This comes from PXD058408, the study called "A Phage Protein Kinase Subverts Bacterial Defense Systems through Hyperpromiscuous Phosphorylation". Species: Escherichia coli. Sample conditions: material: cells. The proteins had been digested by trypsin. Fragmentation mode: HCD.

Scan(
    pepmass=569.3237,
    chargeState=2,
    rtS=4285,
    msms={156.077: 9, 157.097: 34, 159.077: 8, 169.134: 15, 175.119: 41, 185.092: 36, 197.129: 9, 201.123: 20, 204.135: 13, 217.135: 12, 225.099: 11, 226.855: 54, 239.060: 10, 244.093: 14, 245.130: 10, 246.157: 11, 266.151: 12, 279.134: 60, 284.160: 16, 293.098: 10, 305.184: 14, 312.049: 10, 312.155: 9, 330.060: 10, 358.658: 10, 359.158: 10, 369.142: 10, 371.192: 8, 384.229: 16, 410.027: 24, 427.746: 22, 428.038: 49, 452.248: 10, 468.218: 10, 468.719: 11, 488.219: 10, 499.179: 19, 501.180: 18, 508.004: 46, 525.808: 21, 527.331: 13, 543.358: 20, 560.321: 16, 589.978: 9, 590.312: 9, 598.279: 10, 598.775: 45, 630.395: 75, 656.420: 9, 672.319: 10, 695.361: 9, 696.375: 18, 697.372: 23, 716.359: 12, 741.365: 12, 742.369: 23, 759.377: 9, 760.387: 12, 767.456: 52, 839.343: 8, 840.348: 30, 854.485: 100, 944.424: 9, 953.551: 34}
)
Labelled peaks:
y1 +R 175.119
y2 +A 246.157
y5 +ALI 543.358
y6 +S 630.395
y7 +H 767.456
y7^2 384.229
y8 +S 854.485
y8^2 427.746
y9 +V 953.551
y10^2 +P 525.808
b2 +SP 185.092
b3 +V 284.160
b4 +S 371.192
b3-H2O 266.151
a2 157.097
precursor-H2O^2 560.321
First choice: SPVSHSALIAR
Chance of being right: 99%
Molecular formula: C49H84N16O15; Precursor error: +2.3 ppm; Matched intensity: 39%; Measured neutral mass: 1136.633 Da; Cleavage: one end was not made by the enzyme